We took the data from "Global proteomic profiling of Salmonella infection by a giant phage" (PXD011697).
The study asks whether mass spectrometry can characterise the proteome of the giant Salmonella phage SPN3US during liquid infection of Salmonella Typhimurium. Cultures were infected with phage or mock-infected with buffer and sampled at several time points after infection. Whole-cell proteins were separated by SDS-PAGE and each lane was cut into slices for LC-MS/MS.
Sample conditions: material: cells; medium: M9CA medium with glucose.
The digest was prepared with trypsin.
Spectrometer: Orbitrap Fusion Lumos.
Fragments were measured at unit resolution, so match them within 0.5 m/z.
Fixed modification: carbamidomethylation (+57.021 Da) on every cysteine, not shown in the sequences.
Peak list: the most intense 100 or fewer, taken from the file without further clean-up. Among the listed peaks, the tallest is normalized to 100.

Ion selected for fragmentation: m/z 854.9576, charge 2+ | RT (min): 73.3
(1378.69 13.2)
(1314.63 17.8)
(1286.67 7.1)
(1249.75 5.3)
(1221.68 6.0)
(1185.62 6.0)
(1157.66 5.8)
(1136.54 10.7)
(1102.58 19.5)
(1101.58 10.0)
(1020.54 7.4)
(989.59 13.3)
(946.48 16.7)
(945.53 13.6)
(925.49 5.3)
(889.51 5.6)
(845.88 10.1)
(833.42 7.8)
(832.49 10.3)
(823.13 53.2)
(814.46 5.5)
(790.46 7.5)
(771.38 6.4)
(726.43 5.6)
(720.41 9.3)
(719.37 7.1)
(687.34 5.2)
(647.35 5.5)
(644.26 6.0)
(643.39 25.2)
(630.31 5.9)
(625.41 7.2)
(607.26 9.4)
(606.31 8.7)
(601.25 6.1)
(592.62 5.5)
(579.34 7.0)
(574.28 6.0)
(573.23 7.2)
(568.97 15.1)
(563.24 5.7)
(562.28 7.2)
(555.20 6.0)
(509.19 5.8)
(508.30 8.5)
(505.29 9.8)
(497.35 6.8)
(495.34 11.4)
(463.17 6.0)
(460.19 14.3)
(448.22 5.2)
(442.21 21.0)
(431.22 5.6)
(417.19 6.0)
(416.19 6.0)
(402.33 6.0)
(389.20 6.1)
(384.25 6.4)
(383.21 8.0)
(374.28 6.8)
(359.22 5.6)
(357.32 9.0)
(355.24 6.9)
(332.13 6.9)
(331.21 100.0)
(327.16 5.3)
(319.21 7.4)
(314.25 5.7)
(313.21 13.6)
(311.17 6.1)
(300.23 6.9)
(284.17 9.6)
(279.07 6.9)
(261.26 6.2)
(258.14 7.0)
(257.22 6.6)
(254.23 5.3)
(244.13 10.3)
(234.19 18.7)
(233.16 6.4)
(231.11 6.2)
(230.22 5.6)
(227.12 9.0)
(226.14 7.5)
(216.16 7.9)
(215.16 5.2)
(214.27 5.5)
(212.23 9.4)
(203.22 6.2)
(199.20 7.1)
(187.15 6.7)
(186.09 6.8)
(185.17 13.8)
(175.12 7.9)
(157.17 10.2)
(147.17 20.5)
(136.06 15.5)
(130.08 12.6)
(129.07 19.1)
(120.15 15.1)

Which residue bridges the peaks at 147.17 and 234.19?
Between the peaks lies a gap of 87.02, matching serine (S), for which the residue mass is 87.03.

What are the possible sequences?
  TVRPM[Oxidation]FLQFIEPSK - 0.99

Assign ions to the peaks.
F immonium (120.15) | y1-H2O+ (129.07) | y1+ (147.17) | y2-H2O+ (216.16) | y2+ (234.19) | y3-H2O+ (313.21) | y3+ (331.21) | b3+ (357.32) | y4-H2O+ (442.21) | y4+ (460.19) | b8++ (495.34) | b9++ (568.97) | b5+ (601.25) | y6+ (720.41) | p-H2O++ (845.88) | b8+ (989.59) | b9+ (1136.54) | a10+ (1221.68) | b10+ (1249.75) | b11+ (1378.69)

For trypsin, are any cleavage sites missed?
Zero.

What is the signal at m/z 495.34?
It is b8++ at m/z 495.34: the first 8 residues (TVRPMFLQ), charge 2+.

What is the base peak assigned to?
The ion y3+ accounts for m/z 331.21: the last 3 residues (PSK), charge 1+.

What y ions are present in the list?
y1, y2, y3, y4 and y6.